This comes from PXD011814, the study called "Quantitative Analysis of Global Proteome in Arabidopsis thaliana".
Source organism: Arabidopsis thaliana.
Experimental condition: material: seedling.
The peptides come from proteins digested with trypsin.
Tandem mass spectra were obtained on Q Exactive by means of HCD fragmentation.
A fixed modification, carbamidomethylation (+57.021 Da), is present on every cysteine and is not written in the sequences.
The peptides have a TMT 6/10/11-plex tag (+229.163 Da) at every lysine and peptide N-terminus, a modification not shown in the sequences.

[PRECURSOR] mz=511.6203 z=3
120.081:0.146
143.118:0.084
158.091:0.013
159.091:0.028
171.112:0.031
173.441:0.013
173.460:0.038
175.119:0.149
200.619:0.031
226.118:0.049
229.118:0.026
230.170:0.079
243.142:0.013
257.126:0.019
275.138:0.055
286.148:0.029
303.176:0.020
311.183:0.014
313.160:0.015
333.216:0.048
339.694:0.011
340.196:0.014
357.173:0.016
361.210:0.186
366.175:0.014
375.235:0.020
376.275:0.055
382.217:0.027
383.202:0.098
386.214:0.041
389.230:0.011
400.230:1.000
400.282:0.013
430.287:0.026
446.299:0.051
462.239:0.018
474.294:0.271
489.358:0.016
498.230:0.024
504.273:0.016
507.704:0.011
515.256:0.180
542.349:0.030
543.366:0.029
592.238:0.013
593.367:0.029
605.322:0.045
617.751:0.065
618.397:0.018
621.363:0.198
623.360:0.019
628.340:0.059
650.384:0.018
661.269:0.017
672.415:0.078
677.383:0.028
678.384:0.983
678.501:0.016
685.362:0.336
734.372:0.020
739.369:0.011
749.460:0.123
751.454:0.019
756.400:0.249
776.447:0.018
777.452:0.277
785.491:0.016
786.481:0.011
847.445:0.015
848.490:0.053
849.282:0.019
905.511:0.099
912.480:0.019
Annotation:
y3: 400.230
b4: 678.384
y6: 685.362
b5: 777.452
b2: 474.294
y7: 756.400
b3: 621.363
b1: 361.210
y4: 515.256
y1: 175.119
imm(F): 120.081
a5: 749.460
b7: 905.511
y3-NH3: 383.202
internal VA-CO: 143.118
cleaved tag: 230.170
y5: 628.340
b6: 848.490
a2: 446.299
internal PQ: 226.118
a1: 333.216
y3++: 200.619
internal VA: 171.112
y2-NH3: 286.148
a3: 593.367
y3-H2O: 382.217
internal ID: 229.118
y4-NH3: 498.230
y2: 303.176
y9: 912.480
a4: 650.384
y1-NH3: 158.091
y7-NH3: 739.369
Peptide matches:
1. MIFGVAGIDPQR (high)
Formula: C66[13C]4H114N17[15N]O18S
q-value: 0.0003
Neutral mass: 1531.839 Da